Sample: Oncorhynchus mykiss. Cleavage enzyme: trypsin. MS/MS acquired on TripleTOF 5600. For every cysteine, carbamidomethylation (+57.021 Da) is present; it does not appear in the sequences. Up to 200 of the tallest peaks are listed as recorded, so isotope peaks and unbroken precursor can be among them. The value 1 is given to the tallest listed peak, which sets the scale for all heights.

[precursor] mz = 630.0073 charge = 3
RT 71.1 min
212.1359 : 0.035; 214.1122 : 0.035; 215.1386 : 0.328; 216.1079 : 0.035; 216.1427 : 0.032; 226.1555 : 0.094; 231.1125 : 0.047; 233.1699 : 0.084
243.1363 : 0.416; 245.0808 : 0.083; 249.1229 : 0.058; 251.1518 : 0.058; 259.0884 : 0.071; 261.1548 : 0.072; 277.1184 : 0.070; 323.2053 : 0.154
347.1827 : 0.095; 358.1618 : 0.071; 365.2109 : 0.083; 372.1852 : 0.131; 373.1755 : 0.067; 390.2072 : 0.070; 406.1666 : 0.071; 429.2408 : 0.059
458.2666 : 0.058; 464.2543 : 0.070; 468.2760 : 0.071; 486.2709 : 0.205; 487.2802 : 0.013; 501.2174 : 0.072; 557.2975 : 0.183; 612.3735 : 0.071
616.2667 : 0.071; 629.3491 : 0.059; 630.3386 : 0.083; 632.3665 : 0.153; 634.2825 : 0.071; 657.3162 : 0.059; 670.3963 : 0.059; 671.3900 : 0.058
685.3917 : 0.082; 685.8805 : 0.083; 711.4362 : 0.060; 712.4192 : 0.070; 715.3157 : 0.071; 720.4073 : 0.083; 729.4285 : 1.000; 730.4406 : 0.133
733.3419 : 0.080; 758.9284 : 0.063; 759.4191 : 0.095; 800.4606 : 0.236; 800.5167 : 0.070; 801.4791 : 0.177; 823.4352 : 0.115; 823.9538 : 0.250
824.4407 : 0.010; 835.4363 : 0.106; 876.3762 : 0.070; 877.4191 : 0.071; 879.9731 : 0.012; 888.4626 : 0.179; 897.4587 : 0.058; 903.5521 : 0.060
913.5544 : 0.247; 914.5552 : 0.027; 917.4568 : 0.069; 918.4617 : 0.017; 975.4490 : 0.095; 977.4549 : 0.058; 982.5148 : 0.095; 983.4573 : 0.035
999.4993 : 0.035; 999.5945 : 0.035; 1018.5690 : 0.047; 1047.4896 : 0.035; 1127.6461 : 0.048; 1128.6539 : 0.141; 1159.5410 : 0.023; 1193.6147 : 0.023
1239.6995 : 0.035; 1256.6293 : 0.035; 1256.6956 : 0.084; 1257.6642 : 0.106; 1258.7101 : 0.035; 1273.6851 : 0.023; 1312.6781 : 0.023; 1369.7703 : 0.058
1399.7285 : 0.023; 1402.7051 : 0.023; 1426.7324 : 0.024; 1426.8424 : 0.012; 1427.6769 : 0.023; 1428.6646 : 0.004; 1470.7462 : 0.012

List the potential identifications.
IEEFLEDVLAPPKYPK
Confidence: very high, 99%

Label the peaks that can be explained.
ion	m/z
y6	729.4285
b2	243.1363
a2	215.1386
y8	913.5544
y7	800.4606
int(PPKY)	486.2709
int(PPK)	323.2053
y5	632.3665
y14^2	823.4352
b8	975.4490
y2-18	226.1555
y11	1256.6956
y6^2	365.2109
y12^2	685.3917
int(LED)	358.1618
y3-17	390.2072
y13^2	758.9284
y12	1369.7703
y10	1127.6461
b11	1256.6293
a2 M+1	216.1427
y8 M+1	914.5552

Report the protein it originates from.
Chloride intracellular channel protein (A0A8C7RG92), residues 67 to 82.